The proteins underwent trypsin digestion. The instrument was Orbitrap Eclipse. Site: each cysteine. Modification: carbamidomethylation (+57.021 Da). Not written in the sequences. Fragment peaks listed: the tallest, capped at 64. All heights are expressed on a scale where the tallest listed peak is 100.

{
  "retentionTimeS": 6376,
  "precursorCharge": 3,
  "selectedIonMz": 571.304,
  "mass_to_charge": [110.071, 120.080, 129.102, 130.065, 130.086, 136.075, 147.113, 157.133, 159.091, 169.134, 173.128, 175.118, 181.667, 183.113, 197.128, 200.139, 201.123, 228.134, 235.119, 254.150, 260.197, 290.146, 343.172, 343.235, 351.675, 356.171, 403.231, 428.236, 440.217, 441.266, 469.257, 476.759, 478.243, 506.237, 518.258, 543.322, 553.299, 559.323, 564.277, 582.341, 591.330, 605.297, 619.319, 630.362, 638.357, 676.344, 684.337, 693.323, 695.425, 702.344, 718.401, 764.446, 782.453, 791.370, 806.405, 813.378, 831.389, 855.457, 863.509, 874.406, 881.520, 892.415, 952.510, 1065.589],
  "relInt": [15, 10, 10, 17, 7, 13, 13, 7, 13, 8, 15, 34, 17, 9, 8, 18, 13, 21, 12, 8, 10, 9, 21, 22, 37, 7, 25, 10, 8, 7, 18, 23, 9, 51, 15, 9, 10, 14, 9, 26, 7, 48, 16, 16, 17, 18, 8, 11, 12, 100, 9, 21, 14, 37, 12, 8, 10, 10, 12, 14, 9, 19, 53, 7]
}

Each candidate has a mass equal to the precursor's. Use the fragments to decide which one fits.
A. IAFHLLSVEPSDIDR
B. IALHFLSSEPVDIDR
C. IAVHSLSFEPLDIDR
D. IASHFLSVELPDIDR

Answer: A
Count of matched b and y ions: 13 for A, 7 for B, 6 for C and 6 for D.

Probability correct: 0.99
Fragment assignments:
110.071 → imm. H
120.080 → imm. F
157.133 → a2
173.128 → int(LS-CO)
175.118 → y1
183.113 → int(LS-H2O)
201.123 → int(LS)
290.146 → y2
351.675 → y6^2
356.171 → int(AFH)
403.231 → y3
441.266 → b8^2
469.257 → b4
518.258 → y4
582.341 → b5
684.337 → y6-H2O
695.425 → b6
702.344 → y6
764.446 → b7-H2O
782.453 → b7
813.378 → y7-H2O
831.389 → y7
863.509 → b8-H2O
881.520 → b8
Probably co-isolated: RGEYLGDTVQVIPHITDEIK, 4+, precursor 571.55. Ions: y1 147.113, y2 260.197, b3 343.172, b4 506.237, b5 619.319, b6 676.344, y6 718.401, b7 791.370, y7 855.457, b8 892.415, y8 952.510, y9 1065.589